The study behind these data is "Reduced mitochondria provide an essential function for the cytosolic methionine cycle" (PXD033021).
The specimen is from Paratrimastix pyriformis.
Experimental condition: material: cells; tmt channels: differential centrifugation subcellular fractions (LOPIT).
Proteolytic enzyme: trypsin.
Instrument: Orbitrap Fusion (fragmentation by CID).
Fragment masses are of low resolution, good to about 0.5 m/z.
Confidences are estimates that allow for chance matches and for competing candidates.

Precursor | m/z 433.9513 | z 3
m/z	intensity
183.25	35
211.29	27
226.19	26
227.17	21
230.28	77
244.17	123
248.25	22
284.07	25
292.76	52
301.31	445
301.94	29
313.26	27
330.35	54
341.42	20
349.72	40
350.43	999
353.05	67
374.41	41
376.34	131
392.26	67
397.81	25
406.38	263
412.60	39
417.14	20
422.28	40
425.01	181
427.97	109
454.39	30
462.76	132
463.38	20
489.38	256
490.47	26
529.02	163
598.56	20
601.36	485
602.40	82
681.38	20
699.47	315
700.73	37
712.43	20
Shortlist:
1. NEK(+229.16)PILK(+229.16)	almost certain, 98%
Elemental formula: C54[13C]8H108N12[15N]2O15; Share of listed intensity explained: 77%; Bond coverage: 5 of 6; Neutral mass: 1298.832 Da
Peak annotations: 350.43 is y(4)++ | 601.36 is b(3) | 301.31 is b(3)++ | 699.47 is y(4) | 406.38 is b(5)++ | 489.38 is y(2) | 529.02 is y(5)++ | 462.76 is b(6)++ | 376.34 is y(1) | 244.17 is b(2) | 427.97 is p-H2O+++ | 349.72 is b(4)++ | 226.19 is b(2)-H2O | 490.47 is y(2) isotope | 681.38 is b(4)-NH3